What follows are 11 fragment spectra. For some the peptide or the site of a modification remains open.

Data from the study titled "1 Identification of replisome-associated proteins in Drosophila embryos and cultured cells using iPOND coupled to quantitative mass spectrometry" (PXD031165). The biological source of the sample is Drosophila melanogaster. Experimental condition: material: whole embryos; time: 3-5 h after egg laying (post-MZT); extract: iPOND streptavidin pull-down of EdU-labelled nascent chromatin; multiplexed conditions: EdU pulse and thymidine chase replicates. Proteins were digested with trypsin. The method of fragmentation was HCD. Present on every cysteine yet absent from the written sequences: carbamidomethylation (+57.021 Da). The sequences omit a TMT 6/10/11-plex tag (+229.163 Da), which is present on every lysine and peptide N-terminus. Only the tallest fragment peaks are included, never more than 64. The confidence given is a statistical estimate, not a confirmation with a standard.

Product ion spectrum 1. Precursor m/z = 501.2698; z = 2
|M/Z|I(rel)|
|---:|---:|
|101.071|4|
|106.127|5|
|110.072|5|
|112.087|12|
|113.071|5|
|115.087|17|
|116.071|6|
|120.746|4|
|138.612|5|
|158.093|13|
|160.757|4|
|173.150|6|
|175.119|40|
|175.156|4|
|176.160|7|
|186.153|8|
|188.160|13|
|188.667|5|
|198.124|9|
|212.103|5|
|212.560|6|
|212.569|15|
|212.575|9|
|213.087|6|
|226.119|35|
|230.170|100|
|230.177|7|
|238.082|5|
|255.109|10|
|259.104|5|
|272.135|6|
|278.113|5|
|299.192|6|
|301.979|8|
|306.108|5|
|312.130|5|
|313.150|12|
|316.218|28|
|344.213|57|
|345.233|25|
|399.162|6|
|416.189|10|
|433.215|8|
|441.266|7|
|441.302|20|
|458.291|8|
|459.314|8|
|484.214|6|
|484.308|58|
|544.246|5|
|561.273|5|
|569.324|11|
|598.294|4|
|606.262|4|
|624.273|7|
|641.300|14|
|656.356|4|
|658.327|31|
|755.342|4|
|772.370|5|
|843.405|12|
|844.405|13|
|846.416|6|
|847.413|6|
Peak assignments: 112.087 [imm(R-NH3)] | 158.093 [y1-NH3] | 175.119 [y1] | 212.103 [internal GPG] | 230.170 [cleaved tag] | 272.135 [y3-NH3] | 313.150 [internal GPGT] | 316.218 [a2] | 344.213 [b2] | 441.266 [b3] | 544.246 [y7-NH3] | 561.273 [y7] | 641.300 [y8-NH3] | 656.356 [b6] | 658.327 [y8]
Best hit: GGPGTGGGGR (low)

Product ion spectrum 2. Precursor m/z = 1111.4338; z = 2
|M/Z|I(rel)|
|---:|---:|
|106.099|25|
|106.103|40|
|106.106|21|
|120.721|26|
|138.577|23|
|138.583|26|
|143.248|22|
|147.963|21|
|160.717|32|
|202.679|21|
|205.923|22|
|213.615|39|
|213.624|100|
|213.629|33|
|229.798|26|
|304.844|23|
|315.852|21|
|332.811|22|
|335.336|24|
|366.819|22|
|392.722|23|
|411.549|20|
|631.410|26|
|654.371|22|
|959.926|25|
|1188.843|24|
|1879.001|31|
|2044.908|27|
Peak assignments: nothing assigned
Best hit: none found

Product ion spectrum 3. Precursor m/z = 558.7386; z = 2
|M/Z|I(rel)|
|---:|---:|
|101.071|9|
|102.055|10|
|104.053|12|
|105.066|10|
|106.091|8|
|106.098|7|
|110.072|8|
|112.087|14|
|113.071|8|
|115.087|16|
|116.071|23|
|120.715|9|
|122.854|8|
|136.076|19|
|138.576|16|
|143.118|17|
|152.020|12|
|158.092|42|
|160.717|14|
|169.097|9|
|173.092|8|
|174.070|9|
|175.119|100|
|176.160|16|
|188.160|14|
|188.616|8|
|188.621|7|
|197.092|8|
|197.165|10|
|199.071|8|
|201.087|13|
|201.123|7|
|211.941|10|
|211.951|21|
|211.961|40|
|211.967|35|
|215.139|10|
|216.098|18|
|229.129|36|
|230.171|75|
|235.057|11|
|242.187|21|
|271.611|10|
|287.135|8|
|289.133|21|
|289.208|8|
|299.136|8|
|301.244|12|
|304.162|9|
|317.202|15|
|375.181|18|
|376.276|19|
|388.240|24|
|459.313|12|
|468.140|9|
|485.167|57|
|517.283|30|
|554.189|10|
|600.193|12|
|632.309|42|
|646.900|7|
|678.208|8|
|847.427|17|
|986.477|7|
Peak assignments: nothing assigned
Best hit: unidentified

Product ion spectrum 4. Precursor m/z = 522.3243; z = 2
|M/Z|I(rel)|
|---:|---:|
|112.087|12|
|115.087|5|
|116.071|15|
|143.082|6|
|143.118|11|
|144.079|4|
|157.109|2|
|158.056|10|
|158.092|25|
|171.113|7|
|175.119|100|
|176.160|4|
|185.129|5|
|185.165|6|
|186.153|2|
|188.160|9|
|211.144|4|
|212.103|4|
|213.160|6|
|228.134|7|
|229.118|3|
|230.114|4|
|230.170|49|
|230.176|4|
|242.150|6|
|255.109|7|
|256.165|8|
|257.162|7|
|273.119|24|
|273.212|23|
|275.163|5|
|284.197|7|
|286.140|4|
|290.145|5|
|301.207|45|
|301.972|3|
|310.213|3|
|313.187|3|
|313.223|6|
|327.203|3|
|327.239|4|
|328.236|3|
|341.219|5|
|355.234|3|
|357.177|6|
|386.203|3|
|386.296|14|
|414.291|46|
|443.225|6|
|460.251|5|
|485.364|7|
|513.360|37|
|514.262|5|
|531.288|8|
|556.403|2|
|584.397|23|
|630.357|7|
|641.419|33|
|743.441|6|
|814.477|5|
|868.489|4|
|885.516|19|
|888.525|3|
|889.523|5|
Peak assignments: 112.087 [imm(R-NH3)] | 157.109 [y1-H2O] | 158.092 [y1-NH3] | 175.119 [y1] | 185.165 [internal VL-CO] | 213.160 [internal VL] | 229.118 [internal ID] | 230.170 [cleaved tag] | 242.150 [internal LQ] | 273.119 [y2-NH3] | 273.212 [a1] | 290.145 [y2] | 301.207 [b1] | 341.219 [internal VLQ] | 355.234 [internal LQI] | 357.177 [internal QID] | 386.203 [y3-NH3] | 485.364 [a3] | 513.360 [b3] | 514.262 [y4-NH3] | 531.288 [y4] | 641.419 [b4] | 743.441 [y6]
Best hit: AVLQIDR (very low)

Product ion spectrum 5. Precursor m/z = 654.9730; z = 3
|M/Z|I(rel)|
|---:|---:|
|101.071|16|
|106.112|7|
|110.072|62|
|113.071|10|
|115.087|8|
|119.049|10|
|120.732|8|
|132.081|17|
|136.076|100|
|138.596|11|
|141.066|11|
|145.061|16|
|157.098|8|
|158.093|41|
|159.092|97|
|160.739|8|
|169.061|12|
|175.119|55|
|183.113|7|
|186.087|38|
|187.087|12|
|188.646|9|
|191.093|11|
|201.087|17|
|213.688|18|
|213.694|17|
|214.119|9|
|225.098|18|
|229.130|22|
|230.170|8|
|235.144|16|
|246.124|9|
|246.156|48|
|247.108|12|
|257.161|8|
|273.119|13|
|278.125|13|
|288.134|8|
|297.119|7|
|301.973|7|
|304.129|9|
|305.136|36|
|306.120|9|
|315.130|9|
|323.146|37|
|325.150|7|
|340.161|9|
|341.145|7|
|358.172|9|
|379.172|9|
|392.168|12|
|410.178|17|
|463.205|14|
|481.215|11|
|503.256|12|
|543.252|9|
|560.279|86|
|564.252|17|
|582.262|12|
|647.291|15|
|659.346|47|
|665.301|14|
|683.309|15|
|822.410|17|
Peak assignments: nothing assigned
Best hit: unassigned

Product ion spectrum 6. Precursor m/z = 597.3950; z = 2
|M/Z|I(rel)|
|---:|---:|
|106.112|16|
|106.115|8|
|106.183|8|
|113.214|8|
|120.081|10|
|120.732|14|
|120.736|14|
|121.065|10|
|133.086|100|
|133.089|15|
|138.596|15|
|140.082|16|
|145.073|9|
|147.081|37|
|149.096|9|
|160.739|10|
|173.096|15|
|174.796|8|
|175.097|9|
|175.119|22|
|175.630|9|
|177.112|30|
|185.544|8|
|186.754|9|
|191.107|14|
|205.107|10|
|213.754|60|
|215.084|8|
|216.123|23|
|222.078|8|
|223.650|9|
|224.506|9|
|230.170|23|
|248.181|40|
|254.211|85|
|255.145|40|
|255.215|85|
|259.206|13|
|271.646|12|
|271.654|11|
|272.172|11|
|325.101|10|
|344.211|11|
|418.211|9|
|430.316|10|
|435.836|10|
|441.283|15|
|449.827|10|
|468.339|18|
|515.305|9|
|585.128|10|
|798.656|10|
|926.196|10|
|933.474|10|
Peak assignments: nothing assigned
Best hit: unassigned

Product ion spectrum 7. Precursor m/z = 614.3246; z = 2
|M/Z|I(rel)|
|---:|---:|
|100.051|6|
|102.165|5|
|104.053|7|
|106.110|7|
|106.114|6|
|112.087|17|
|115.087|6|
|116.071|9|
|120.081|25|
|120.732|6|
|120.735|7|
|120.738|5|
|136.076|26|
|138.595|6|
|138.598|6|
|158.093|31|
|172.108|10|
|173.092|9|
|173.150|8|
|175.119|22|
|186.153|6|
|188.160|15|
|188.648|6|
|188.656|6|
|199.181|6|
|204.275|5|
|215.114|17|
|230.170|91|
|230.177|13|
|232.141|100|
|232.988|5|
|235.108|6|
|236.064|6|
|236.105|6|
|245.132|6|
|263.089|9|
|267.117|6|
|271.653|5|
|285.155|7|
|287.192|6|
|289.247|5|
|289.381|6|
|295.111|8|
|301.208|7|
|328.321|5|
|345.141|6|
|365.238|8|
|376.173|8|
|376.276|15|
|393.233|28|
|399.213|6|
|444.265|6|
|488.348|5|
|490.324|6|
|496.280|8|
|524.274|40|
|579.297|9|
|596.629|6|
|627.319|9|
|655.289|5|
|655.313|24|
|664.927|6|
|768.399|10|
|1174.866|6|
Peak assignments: 104.053 [imm(M)] | 112.087 [imm(R-NH3)] | 136.076 [imm(Y)] | 158.093 [y1-NH3] | 175.119 [y1] | 215.114 [y2-NH3] | 230.170 [cleaved tag] | 232.141 [y2] | 245.132 [internal ML] | 263.089 [internal MM] | 365.238 [a1] | 376.173 [internal MML] | 393.233 [b1] | 496.280 [a2] | 524.274 [b2] | 627.319 [a3] | 655.313 [b3] | 768.399 [b4]
Best hit: YMMLIDGR (fairly high)

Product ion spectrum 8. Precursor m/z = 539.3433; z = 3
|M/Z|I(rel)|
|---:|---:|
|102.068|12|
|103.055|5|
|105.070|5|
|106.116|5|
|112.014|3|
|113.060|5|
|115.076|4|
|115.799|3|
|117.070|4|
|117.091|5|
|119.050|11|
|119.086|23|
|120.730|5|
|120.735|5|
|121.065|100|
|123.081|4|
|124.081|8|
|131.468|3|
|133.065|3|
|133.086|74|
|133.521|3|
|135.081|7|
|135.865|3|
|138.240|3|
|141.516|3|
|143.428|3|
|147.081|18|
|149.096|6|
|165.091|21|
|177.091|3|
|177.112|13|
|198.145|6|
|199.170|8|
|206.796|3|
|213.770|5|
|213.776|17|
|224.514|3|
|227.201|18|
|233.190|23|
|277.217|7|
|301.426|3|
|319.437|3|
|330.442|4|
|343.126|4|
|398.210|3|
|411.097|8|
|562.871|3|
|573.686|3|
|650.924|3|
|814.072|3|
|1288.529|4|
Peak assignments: nothing assigned
Best hit: not identified

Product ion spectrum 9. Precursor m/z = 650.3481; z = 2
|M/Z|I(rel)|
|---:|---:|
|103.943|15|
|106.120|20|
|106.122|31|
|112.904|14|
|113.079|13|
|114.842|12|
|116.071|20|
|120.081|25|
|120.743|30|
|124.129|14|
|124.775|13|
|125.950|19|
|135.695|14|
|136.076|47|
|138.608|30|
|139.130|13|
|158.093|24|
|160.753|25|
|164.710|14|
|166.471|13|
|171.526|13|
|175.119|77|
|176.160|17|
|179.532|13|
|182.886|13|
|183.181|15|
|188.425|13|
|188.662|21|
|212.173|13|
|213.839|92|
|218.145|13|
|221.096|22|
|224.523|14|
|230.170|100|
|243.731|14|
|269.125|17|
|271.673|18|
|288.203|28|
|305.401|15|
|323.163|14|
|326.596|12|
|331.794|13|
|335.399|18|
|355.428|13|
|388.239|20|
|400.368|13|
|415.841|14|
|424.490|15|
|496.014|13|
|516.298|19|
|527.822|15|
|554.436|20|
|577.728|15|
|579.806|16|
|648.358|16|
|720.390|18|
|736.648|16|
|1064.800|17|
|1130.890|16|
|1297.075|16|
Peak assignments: 120.081 [imm(F)] | 136.076 [imm(Y)] | 158.093 [y1-NH3] | 175.119 [y1] | 230.170 [cleaved tag] | 288.203 [y2] | 388.239 [b2] | 516.298 [b3] | 720.390 [b5]
Best hit: SAQFGYEIR (medium)

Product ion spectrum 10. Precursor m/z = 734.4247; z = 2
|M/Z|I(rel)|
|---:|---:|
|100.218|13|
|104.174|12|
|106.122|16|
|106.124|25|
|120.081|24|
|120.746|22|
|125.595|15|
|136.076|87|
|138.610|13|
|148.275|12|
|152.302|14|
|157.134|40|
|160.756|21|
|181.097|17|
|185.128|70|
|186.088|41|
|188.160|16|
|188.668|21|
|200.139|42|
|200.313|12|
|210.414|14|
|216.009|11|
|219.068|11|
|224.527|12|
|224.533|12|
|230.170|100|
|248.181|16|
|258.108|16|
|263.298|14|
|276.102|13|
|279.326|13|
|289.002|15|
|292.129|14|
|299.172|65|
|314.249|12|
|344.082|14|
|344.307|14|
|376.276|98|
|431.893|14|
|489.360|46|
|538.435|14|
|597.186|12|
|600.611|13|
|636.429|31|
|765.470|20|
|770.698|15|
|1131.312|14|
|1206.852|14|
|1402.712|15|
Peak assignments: nothing assigned
Best hit: unidentified

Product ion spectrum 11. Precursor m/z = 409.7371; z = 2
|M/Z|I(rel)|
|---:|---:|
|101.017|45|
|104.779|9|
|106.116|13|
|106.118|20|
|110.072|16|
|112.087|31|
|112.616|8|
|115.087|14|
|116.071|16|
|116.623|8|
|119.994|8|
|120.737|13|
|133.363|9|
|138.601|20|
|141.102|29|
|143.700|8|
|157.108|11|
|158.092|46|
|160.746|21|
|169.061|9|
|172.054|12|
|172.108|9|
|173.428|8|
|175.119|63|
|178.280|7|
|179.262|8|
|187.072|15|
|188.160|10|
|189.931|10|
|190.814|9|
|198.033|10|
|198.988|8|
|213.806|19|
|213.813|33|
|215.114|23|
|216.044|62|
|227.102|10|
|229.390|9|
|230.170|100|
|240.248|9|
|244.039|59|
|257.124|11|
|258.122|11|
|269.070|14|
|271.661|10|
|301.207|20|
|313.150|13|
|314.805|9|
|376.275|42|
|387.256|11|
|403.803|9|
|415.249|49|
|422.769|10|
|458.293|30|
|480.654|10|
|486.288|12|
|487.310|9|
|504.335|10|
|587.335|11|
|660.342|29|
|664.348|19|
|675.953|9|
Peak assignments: nothing assigned
Best hit: unknown